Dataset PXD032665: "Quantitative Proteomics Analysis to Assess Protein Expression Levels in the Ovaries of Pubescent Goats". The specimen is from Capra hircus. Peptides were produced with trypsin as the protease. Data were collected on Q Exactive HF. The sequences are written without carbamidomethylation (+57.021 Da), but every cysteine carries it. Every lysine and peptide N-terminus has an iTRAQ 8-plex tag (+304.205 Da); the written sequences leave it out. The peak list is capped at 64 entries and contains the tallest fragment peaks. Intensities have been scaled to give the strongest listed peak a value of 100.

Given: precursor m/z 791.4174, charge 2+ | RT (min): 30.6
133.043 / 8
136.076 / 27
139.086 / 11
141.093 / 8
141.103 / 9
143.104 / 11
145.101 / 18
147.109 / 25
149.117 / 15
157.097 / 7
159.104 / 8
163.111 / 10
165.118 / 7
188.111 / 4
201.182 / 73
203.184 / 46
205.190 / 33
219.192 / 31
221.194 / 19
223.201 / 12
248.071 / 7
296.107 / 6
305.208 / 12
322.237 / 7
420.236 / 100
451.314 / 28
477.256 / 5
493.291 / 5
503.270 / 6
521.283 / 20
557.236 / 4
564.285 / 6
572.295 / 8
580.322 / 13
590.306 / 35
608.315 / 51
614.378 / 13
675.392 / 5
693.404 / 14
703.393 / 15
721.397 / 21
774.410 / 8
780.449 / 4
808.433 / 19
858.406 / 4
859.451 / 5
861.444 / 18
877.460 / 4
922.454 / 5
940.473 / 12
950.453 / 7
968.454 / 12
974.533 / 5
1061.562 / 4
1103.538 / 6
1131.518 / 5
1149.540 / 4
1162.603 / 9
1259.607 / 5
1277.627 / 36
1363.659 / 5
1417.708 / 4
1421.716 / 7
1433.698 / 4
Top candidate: DTSISCYK
Chance of being right: 99%
Lower-ranked matches: -
Chemical formula: C54[13C]14H112N16[15N]2O22S | Calculated mass: 1580.8330 Da | Share of listed intensity explained: 47% | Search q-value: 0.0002 | Observed mass: 1580.820 Da | Stretches of unproven order: none
Peak labels:
ion	m/z
immonium C(cam)	133.043
immonium Y	136.076
internal SC	248.071
b_1	420.236
y_1	451.314
a_2	493.291
b_2-H2O	503.270
b_2	521.283
a_3	580.322
b_3-H2O	590.306
b_3	608.315
y_2	614.378
a_4	693.404
b_4-H2O	703.393
b_4	721.397
y_3	774.410
b_5	808.433
y_4	861.444
b_6-H2O	950.453
b_6	968.454
y_5	974.533
y_6	1061.562
b_7	1131.518
y_7	1162.603